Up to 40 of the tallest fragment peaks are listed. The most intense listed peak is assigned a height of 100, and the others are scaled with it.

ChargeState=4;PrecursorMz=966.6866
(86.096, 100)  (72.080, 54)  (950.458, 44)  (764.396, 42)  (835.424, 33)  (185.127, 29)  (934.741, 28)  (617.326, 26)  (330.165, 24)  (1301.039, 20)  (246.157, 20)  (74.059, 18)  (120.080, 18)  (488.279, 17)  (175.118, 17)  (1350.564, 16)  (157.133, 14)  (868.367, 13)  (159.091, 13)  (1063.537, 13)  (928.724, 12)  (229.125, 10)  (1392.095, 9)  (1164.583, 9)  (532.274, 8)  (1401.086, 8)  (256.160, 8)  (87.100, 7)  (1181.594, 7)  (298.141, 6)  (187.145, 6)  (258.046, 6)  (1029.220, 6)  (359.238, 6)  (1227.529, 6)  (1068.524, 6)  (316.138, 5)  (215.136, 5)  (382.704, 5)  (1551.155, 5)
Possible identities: {"IAAAADDHGVFLWC(cam)DMEDHETTDVTLDAFEELAR": "90%"}
Theoretical neutral mass: 3862.7091 Da
Share of listed intensity explained: 86%
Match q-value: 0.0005
Organism: Haloferax mediterranei
Precursor neutral mass: 3862.717 Da
Explained peaks:
| m/z | ion |
|---|---|
| 72.08 | immonium V |
| 74.06 | immonium T |
| 86.10 | immonium L/I |
| 87.10 | immonium L/I 13C |
| 120.08 | immonium F |
| 157.13 | a2 |
| 159.09 | immonium W |
| 175.12 | y1 |
| 185.13 | b2 |
| 187.15 | internal TL-CO |
| 215.14 | internal TL |
| 229.13 | y2-NH3 |
| 246.16 | y2 |
| 330.17 | internal TLD |
| 359.24 | y3 |
| 382.70 | y6++ |
| 488.28 | y4 |
| 532.27 | y9++ |
| 617.33 | y5 |
| 764.40 | y6 |
| 835.42 | y7 |
| 950.46 | y8 |
| 1063.54 | y9 |
| 1068.52 | b11 |
| 1164.58 | y10 |
| 1181.59 | b12 |
| 1301.04 | b23++ |
| 1350.56 | b24++ |
| 1392.10 | b25-H2O++ |
| 1401.09 | b25++ |

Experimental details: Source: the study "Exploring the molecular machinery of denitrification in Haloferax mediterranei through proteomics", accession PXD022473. The biological material was derived from Haloferax mediterranei ATCC 33500. The sample: strain: R-4 (ATCC 33500); material: membrane fraction (detergent micelles); genotype: wild type; treatment: anaerobic with 50 mM nitrate (denitrifying); time: 6 days anaerobic incubation; medium: 20% salt water with 0.5% yeast extract; extract: Triton X-100 solubilised membrane proteins; method: reversed-phase peptide LC, positive ESI QTOF, Auto MS/MS. The peptides result from digestion with trypsin. Acquired with CID fragmentation.